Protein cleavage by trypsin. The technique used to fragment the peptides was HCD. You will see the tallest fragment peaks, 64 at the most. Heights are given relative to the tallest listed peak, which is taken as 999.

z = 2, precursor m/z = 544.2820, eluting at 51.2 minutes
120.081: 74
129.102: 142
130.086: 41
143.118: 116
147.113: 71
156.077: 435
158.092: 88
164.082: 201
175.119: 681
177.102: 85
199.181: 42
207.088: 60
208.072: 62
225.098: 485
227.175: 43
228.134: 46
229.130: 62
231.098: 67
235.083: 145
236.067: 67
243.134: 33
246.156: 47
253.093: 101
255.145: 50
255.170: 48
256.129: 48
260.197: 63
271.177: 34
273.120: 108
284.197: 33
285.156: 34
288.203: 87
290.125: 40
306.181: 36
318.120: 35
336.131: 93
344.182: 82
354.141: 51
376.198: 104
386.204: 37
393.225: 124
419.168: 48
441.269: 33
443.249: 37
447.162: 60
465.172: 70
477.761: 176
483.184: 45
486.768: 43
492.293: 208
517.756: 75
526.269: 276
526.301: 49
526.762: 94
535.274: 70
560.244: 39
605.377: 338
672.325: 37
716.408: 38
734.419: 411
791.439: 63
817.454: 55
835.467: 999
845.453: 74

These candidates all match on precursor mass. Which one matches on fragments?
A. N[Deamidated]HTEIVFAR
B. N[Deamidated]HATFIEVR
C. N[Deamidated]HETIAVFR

Which one? A, N[Deamidated]HTEIVFAR.

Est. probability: 99%
Peaks accounted for: 835.47 is y7, 175.12 is y1, 225.10 is a2, 734.42 is y6, 605.38 is y5, 492.29 is y4, 477.76 is y8-18^2, 235.08 is b2-18, 393.23 is y3, 376.20 is y3-17, 253.09 is b2, 336.13 is b3-18, 158.09 is y1-17, 344.18 is internal TEI, 120.08 is immonium F, 535.27 is precursor-18^2, 465.17 is b4-18, 231.10 is internal TE, 236.07 is b2-17, 229.13 is y2-17, 817.45 is y7-18, 354.14 is b3, 246.16 is y2, 483.18 is b4, 486.77 is y8^2, 290.13 is b5-17^2, 716.41 is y6-18, 443.25 is internal TEIV, 243.13 is internal EI